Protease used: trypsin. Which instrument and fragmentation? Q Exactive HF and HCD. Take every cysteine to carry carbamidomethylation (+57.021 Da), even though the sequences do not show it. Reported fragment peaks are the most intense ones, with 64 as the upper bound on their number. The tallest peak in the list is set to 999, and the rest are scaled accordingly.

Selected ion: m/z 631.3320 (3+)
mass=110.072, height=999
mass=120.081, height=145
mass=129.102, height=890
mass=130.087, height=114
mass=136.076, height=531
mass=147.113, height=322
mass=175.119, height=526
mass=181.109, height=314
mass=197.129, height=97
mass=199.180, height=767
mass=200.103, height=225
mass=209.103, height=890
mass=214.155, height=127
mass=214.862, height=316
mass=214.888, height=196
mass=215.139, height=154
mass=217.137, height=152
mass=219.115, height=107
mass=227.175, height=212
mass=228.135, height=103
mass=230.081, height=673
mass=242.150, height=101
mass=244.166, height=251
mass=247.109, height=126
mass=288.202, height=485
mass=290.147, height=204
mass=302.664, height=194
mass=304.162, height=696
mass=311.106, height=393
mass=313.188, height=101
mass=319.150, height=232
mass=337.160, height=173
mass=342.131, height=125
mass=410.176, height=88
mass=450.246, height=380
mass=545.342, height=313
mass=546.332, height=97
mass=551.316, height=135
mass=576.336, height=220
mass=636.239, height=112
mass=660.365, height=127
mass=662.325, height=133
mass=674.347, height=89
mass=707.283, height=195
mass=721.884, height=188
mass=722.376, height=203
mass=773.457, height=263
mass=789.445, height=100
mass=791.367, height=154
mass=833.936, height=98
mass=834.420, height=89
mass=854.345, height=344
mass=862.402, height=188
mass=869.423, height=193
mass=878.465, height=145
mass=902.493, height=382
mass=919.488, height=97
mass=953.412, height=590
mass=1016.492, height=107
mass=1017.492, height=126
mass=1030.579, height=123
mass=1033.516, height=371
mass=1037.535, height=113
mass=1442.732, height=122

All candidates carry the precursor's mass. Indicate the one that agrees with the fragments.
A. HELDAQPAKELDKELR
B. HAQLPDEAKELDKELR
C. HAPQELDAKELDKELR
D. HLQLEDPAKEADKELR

Candidate B. b and y ions matched: 10 for A, 16 for B, 11 for C and 4 for D.

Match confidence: 0.99
Interpreted peaks:
mz,ion
110.07,immonium H
175.12,y1
181.11,a2
209.10,b2
288.20,y2
313.19,int. AQL
319.15,b3-H2O
337.16,b3
342.13,int. PDE
450.25,b4
545.34,y4
551.32,y9++
660.37,y5
662.33,b6
721.88,y12++
773.46,y6
791.37,b7
833.94,y14-NH3++
862.40,b8
902.49,y7
1030.58,y8
1442.73,y12